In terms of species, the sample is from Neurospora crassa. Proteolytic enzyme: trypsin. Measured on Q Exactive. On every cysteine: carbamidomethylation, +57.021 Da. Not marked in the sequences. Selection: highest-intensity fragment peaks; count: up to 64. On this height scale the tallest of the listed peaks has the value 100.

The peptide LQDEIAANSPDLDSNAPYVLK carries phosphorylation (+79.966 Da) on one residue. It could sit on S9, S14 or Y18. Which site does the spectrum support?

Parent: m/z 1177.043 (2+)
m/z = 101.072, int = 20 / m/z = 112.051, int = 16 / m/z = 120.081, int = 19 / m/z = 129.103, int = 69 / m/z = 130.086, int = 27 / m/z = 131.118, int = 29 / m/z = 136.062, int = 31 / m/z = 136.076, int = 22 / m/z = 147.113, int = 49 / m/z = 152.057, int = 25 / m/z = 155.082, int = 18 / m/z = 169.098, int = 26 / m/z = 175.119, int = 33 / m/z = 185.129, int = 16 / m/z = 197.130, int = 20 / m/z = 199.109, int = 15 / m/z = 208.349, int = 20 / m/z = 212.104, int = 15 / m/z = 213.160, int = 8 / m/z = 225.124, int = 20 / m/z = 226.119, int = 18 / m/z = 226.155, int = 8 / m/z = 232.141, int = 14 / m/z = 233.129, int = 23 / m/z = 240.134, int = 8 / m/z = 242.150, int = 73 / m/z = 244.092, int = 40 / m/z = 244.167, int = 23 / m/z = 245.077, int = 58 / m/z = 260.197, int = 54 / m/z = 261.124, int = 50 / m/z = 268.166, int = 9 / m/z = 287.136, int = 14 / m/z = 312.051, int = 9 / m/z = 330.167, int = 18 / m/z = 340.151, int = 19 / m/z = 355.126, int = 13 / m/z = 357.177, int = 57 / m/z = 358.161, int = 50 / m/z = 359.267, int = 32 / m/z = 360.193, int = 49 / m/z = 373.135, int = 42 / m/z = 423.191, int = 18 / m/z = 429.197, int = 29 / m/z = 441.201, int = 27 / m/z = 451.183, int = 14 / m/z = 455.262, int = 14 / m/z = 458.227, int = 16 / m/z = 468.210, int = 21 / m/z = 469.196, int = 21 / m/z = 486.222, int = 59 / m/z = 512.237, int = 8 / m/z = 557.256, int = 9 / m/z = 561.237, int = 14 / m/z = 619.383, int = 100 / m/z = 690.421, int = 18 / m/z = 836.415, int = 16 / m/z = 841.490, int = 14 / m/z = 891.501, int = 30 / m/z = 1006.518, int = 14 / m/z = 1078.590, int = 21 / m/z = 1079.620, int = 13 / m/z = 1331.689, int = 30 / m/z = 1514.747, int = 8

Modification at S9 explains y8 at 891.501, y9 at 1006.518 and y12 at 1331.689; modification at S14 does not. The assignment to S9 agrees with y5 at 619.383, y8 at 891.501 and y12 at 1331.689, while the assignment to Y18 does not. The residue carrying it is S9: LQDEIAANS[Phospho]PDLDSNAPYVLK.

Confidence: 0.90
Marked peaks:
101.07	immonium Q
129.10	y1-H2O
130.09	y1-NH3
136.08	immonium Y
147.11	y1
225.12	b2-NH3
242.15	b2
260.20	y2
340.15	b3-NH3
355.13	int(QDE-H2O)
357.18	b3
358.16	int(DEI)
359.27	y3
360.19	int(PYV)
373.14	int(QDE)
429.20	int(DEIA)
441.20	int(PDLD)
458.23	a4
468.21	b4-H2O
469.20	b4-NH3
486.22	b4
619.38	y5
690.42	y6
891.50	y8
1006.52	y9
1331.69	y12
1514.75	y14-H3PO4